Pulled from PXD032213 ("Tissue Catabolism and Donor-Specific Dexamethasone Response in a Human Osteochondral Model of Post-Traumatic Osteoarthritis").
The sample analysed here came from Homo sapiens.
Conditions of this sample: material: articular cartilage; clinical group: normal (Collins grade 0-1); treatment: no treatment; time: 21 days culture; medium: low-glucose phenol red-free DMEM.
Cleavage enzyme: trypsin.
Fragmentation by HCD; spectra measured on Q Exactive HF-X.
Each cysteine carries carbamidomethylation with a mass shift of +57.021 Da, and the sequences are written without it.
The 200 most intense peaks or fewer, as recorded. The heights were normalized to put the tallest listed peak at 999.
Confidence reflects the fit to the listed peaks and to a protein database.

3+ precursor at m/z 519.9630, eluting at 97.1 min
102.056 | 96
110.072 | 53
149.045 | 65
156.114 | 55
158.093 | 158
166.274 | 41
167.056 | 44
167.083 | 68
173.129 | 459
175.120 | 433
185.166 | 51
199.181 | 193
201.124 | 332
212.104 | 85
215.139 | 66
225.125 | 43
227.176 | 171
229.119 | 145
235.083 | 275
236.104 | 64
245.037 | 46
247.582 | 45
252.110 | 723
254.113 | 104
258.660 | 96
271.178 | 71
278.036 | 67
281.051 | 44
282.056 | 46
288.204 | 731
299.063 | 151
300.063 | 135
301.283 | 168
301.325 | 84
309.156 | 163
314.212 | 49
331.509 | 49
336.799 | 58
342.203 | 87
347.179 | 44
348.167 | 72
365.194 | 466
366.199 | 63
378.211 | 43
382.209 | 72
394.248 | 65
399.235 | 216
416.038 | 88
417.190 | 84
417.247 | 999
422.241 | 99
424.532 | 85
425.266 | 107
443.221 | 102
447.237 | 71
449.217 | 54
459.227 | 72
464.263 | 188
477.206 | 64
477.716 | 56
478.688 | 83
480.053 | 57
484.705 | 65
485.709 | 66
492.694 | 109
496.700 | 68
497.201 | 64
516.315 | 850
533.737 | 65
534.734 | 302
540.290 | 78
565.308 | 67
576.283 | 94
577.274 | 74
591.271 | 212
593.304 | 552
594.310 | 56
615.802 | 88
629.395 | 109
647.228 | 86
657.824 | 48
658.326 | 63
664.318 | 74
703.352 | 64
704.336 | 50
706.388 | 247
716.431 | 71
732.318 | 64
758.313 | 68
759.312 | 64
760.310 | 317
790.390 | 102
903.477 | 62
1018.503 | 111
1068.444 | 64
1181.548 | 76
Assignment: SLILLDLSYN[Deamidated]HLR
Assignment confidence: firm
Elemental formula: C71H116N18O21; Mass error: +7.0 ppm; Explained intensity: 21%; Cleavages seen: 10 of 12; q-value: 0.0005; Stretches of unproven order: S1-L2
Marked peaks:
- 288.20: y2
- 173.13: a2
- 175.12: y1
- 201.12: b2
- 158.09: y1-NH3
- 1018.50: y8
- 425.27: y3
- 790.39: y6
- 342.20: internal LLD
- 540.29: y4
- 271.18: y2-NH3
- 703.35: y5
- 903.48: y7
- 110.07: imm(H)
- 314.21: b3